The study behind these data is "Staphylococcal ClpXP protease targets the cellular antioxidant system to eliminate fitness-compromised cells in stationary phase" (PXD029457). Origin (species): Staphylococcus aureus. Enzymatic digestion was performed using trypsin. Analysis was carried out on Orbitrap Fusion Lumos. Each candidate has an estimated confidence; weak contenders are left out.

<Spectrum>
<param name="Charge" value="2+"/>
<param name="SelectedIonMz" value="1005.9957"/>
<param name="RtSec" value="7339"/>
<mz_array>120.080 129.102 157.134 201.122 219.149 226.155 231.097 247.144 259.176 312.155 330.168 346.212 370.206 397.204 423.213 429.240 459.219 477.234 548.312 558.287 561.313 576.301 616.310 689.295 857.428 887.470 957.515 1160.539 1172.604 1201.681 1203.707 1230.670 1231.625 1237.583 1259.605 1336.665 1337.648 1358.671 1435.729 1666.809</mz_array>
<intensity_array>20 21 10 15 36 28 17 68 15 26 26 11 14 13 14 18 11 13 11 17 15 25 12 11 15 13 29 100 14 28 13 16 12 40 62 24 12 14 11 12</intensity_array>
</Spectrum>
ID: WVHYGLTSTDVVDTALSF [75%]
Observed mass: 2009.977 Da
Peak labels: 120.080 is F immonium; 423.213 is b3; 857.428 is b7; 1160.539 is b10; 1237.583 is y12-H2O; 1259.605 is b11; 1358.671 is b12